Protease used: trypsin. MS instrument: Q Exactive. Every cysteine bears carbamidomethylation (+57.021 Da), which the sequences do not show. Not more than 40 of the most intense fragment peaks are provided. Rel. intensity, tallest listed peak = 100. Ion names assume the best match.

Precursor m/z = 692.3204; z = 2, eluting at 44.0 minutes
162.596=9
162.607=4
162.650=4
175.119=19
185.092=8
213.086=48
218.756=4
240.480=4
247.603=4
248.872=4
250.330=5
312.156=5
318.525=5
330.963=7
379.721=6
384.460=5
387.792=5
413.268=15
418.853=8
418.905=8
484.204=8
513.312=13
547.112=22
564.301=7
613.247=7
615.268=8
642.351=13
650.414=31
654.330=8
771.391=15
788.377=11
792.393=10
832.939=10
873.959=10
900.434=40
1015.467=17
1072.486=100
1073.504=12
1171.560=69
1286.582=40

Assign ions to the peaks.
y1+ (175.119), a2+ (185.092), b2+ (213.086), b3+ (312.156), b5+ (484.204), y5+ (513.312), b6+ (613.247), y6+ (642.351), y7+ (771.391), y8+ (900.434), y9+ (1015.467), y10+ (1072.486), y11+ (1171.560), y12+ (1286.582)

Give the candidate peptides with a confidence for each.
PDVGDEEEAGPLR - high

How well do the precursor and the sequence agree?
The error is -3.7 ppm relative to the theoretical m/z of 692.3230.

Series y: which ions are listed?
y1, y5, y6, y7, y8, y9, y10, y11 and y12.